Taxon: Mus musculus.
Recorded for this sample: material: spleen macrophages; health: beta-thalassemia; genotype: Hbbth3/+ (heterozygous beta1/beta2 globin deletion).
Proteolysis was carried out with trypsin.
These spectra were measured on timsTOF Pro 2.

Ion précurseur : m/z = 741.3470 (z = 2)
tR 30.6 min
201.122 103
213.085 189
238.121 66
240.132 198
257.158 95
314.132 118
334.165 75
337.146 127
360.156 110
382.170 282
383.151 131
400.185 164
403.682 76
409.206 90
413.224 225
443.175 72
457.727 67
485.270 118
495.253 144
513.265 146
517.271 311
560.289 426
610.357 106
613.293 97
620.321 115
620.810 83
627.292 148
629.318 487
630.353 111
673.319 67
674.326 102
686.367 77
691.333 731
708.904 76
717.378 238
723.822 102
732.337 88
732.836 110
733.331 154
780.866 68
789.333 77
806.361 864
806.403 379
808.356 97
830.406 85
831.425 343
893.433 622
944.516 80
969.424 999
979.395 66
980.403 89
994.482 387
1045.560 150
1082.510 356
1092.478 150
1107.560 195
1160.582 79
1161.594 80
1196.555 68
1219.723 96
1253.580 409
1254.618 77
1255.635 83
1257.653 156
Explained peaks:
413.224: y3 +HTR
560.289: y4 +F
691.333: y5 +M
806.361: y6 +D
403.682: y6^2
969.424: y7 +Y
1082.510: y8 +L
1196.555: y9 +N
1253.580: y10 +G
627.292: y10^2
400.185: b4
513.265: b5 +L
673.319: y5-18
789.333: y6-17
382.170: b4-18
383.151: b4-17
495.253: b5-18
201.122: a2
485.270: a5
732.337: prec-18^2
732.836: prec-17^2
733.331: prec-17^2 13C
ID: EVGNLYDMFHTR, almost certain
Chemical formula: C65H96N18O20S; Calculated monoisotopic mass: 1480.6769 Da; Error: +1.7 ppm; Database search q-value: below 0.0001; From protein: Deoxynucleoside triphosphate triphosphohydrolase SAMHD1 (Samhd1, Q60710); Residues: 398-409; Organism: Mus musculus; Measured neutral mass: 1480.679 Da; Order not fixed by the main ion series: E1-V2, H10-R12